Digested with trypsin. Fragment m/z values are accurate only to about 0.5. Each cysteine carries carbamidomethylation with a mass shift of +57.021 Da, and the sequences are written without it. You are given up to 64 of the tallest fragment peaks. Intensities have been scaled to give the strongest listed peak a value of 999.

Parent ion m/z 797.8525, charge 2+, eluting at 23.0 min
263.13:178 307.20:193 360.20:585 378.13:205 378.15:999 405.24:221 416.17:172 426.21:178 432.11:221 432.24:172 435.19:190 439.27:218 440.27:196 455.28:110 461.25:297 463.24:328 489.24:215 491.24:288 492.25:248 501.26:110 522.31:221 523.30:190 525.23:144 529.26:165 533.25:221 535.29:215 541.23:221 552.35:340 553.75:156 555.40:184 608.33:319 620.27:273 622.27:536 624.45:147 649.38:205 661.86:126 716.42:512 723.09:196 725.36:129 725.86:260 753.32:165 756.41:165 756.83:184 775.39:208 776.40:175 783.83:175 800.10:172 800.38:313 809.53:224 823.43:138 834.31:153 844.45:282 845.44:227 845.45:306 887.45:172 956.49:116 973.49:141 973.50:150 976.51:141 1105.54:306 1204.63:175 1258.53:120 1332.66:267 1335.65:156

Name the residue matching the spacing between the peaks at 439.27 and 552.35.
The distance between the peaks is 113.08, which fits the residue mass of leucine or isoleucine (L/I), 113.08.

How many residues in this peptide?
12 amino acid residues.

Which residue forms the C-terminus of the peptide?
Arginine, written R.

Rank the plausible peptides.
MMDLMEEYLTYR
Estimated confidence: high

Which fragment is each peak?
263.13,b2
360.20,b3-H2O
378.15,b3
439.27,y3
463.24,a4
491.24,b4
535.29,y4-NH3
552.35,y4
622.27,b5
844.45,y6
956.49,y7-NH3
973.50,y7
1332.66,y10

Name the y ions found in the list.
y3, y4, y6, y7 and y10.

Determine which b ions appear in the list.
b2, b3, b4 and b5.

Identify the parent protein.
Chromatin-remodeling ATPase INO80 (INO80, P53115), residues 1327 to 1338.